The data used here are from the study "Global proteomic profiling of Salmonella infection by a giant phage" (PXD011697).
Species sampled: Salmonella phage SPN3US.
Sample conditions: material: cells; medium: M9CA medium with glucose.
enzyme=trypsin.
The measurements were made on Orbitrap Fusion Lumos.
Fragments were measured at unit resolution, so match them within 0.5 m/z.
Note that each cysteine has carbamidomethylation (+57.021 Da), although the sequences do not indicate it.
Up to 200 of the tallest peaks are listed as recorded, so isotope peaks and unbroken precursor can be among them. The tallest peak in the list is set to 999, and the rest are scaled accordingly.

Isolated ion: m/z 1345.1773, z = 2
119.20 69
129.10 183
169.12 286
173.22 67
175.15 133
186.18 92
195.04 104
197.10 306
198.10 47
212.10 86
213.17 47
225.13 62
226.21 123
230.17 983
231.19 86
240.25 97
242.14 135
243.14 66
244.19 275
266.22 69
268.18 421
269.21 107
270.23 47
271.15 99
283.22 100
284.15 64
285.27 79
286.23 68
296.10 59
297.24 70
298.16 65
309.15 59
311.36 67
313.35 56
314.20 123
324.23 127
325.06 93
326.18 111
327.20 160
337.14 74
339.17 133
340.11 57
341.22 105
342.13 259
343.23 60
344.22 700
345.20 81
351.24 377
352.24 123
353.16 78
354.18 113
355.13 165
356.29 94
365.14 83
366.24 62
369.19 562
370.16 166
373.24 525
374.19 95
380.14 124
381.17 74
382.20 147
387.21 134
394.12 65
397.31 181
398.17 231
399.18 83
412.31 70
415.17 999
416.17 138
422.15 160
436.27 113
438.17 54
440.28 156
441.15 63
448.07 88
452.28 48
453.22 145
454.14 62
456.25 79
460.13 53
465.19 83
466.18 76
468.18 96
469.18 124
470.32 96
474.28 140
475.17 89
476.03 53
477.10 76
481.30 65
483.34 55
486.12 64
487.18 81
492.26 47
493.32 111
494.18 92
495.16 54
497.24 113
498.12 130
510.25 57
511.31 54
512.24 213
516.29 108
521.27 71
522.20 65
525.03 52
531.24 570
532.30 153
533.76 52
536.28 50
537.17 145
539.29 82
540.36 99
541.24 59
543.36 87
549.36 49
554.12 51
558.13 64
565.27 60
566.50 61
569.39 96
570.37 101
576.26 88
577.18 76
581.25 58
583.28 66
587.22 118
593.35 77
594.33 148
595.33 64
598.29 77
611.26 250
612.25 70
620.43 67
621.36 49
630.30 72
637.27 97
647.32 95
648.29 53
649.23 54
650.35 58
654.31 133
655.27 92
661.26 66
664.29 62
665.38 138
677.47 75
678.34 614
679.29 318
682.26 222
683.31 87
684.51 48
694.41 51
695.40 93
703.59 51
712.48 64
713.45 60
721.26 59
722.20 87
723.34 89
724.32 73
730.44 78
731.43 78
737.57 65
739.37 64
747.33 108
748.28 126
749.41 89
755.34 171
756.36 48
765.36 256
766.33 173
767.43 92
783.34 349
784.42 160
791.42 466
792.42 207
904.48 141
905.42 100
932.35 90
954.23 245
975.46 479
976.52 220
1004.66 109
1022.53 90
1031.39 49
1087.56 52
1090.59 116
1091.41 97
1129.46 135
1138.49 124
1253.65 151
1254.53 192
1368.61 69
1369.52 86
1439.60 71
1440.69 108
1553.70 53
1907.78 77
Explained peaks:
ion	m/z
b4	415.17
b2	230.17
b3	344.22
y6	678.34
y5	531.24
y3	373.24
y9	975.46
y7	791.42
b8	783.34
y6 isotope	679.29
b8-H2O	765.36
b6	611.26
b4-NH3	398.17
b7	682.26
y9 isotope	976.52
b5	512.24
y7 isotope	792.42
a8	755.34
b8 isotope	784.42
b3-NH3	327.20
y5 isotope	532.30
y11	1253.65
b6-NH3	594.33
y8	904.48
y4	474.28
b7-NH3	665.38
b4 isotope	416.17
a4	387.21
a7	654.31
y1	175.15
y10	1090.59
b3-H2O	326.18
y18 2+	1004.66
y8 isotope	905.42
y10 isotope	1091.41
y3 isotope	374.19
b7 isotope	683.31
b2-H2O	212.10
b4-NH3 isotope	399.18
y4-H2O	456.25
b6-H2O	593.35
y13	1439.60
b6 isotope	612.25
y12	1368.61
y6-NH3	661.26
a6	583.28
b6-NH3 isotope	595.33
b7-H2O	664.29
Interpretation: TQNAPVATPQELADYDAIIFGTPTR [secure]
Theoretical neutral mass: 2688.3395 Da
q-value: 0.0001
Precursor neutral mass: 2688.340 Da